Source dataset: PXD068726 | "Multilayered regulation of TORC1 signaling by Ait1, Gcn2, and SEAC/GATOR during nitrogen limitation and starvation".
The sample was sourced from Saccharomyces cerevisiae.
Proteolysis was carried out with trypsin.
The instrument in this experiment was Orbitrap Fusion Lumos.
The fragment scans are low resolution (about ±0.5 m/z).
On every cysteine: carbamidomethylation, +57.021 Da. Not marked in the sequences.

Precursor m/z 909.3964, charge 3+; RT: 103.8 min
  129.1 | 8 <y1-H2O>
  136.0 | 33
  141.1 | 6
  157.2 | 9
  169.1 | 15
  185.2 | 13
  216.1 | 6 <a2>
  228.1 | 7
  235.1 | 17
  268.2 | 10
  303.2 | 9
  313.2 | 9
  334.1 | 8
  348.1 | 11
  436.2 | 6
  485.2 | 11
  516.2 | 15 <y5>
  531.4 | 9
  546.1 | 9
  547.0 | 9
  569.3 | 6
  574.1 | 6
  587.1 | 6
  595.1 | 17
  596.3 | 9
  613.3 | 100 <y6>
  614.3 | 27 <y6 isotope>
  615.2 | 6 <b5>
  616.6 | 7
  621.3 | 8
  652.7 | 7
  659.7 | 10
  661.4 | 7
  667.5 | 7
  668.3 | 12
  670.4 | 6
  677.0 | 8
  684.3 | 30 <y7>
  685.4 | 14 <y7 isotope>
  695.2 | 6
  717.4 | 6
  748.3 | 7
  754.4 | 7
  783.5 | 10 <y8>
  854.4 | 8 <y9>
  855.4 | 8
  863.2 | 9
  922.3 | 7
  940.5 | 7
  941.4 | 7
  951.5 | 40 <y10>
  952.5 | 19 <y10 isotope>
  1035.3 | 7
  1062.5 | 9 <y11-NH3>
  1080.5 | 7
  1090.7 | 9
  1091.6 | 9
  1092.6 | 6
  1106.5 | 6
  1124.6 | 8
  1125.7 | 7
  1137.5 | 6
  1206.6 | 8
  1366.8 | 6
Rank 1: NESFHDNLS(+79.97)ES(+79.97)QVQPAVAPPNTGK, toss-up, 40% or NES(+79.97)FHDNLSES(+79.97)QVQPAVAPPNTGK, long shot, 30% or NES(+79.97)FHDNLS(+79.97)ESQVQPAVAPPNTGK, long shot, 20%
The doubt is over which residue is modified.
Taxon: Saccharomyces cerevisiae